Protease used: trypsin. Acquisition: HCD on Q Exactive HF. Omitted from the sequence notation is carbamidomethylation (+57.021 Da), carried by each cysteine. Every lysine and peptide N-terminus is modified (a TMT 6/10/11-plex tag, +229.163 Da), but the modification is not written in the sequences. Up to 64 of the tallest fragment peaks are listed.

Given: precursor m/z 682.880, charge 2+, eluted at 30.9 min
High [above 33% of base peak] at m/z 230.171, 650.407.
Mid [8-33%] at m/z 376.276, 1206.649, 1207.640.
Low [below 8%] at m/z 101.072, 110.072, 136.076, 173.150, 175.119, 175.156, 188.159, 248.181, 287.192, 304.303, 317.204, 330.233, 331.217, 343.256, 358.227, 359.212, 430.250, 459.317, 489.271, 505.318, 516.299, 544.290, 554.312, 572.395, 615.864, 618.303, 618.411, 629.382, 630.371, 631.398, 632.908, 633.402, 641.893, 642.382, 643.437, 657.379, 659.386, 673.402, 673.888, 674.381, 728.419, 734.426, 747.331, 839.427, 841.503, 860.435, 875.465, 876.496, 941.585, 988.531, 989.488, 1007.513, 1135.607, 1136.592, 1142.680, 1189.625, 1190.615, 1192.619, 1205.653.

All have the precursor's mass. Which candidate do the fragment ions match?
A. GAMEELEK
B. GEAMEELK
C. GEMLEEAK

Best fit: A

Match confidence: almost certain, 99%
Peaks accounted for: y1 = 376.276, y2 = 505.318, y3 = 618.411, y5 = 876.496, y6 = 1007.513, b1 = 287.192, b2 = 358.227, b3 = 489.271, b4 = 618.303, b6 = 860.435, b7 = 989.488, a2 = 330.233, tag ion = 230.171